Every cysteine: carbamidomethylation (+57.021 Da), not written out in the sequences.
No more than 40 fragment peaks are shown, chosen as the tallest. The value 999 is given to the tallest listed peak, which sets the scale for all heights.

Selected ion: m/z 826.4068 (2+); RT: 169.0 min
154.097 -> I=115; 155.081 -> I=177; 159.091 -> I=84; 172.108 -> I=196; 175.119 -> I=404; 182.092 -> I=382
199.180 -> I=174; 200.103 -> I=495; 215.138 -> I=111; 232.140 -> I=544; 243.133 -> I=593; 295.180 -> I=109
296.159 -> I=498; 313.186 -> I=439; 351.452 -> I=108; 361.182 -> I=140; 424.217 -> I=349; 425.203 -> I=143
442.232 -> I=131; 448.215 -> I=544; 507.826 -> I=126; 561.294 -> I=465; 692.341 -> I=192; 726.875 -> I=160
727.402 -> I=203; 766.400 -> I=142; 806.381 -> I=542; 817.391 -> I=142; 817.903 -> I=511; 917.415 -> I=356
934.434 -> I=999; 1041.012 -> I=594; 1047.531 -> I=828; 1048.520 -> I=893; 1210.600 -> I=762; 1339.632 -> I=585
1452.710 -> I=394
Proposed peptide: QALEYLQNMLSEGR
Match confidence: 99%
Mods: none
Chemical formula: C70H114N20O24S
Bond coverage: 12 of 13
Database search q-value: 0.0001
Protein: Probable chemotaxis protein (PA3349, Q9HYP7)
Location: 213-226
Protein's organism: Pseudomonas aeruginosa
Neutral mass: 1650.799 Da
Residues the ladder does not order: Q1-A2
Fragment ions: 172.108 -> a2; 175.119 -> y1; 182.092 -> b2-18; 200.103 -> b2; 215.138 -> int LE-28; 232.140 -> y2; 243.133 -> int LE; 295.180 -> b3-18; 296.159 -> b3-17; 313.186 -> b3; 361.182 -> y3; 424.217 -> b4-18; 425.203 -> b4-17; 442.232 -> b4; 448.215 -> y4; 561.294 -> y5; 692.341 -> y6; 806.381 -> y7; 817.391 -> prec-18(2+); 817.903 -> prec-17(2+); 917.415 -> y8-17; 934.434 -> y8; 1047.531 -> y9; 1210.600 -> y10; 1339.632 -> y11; 1452.710 -> y12

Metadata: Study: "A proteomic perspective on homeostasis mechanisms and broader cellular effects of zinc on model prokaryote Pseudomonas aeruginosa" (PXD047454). Sample organism: Pseudomonas aeruginosa PAO1. Sample details: material: cells; medium: M9 minimal medium; time: 16 h (mid-log phase). Digestion protease: trypsin. The instrument was Q Exactive.